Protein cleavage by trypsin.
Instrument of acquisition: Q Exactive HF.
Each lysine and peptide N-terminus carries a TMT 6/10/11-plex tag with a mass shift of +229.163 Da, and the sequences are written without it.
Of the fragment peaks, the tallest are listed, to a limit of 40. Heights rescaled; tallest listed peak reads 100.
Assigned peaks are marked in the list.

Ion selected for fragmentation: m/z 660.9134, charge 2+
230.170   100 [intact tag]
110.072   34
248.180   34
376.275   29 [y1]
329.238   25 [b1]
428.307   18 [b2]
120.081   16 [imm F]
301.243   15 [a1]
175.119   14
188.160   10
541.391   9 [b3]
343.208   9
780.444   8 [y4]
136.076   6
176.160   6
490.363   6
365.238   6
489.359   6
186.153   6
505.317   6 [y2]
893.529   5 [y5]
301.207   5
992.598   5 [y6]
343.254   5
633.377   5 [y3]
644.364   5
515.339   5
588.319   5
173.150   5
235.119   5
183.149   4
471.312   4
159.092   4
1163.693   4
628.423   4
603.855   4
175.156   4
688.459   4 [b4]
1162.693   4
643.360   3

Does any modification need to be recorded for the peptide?
No reportable modification.

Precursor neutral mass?
1319.812 Da, from (m/z − 1.00728) × 2.

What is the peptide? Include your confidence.
1. VVIFQEK, 99%